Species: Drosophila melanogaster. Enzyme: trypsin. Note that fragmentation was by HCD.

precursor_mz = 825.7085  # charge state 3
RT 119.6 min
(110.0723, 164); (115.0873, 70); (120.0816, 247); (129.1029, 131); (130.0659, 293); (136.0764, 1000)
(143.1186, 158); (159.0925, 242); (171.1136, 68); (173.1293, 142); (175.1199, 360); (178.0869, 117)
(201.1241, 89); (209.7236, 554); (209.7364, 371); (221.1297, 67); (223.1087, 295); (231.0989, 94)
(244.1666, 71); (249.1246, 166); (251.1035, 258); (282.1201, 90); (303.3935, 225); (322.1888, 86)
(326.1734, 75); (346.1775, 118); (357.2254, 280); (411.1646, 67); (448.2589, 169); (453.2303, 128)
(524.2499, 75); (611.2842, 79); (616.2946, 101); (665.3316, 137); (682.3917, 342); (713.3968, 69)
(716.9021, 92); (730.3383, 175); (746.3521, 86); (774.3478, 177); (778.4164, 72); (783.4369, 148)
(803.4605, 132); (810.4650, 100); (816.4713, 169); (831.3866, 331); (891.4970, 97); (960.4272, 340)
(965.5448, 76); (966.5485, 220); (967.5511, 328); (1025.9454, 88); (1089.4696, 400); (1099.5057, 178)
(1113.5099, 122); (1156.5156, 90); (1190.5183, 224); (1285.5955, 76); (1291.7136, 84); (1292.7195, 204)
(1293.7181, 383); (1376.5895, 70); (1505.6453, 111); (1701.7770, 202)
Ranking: {"YSLESGHPVEWTEETNYMFR": 0.99}
Formula: C111H155N27O36S
Explained intensity: 51%
Backbone bonds with an ion: 14 of 19
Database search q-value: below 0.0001
Protein match: Methionine--tRNA ligase, mitochondrial (MetRS-m, Q9VFL5)
Protein positions: 166-185
Species: Drosophila melanogaster
Order taken from the database: L3-H7, P8-V9
What each peak is: {"110.0723": "Imm-H", "120.0816": "Imm-F", "136.0764": "Imm-Y", "159.0925": "Imm-W", "173.1293": "SL-CO internal", "175.1199": "y_1", "201.1241": "SL internal", "223.1087": "a_2", "231.0989": "TE internal", "251.1035": "b_2", "282.1201": "SGH internal", "322.1888": "y_2", "326.1734": "PVE internal", "346.1775": "b_3-H2O", "411.1646": "ESGH internal", "453.2303": "y_3", "616.2946": "y_4", "730.3383": "y_5", "746.3521": "a_7", "774.3478": "b_7", "831.3866": "y_6", "960.4272": "y_7", "1089.4696": "y_8", "1099.5057": "b_10", "1156.5156": "y_19^2", "1190.5183": "y_9", "1285.5955": "b_11", "1376.5895": "y_10", "1505.6453": "y_11", "1701.7770": "y_13"}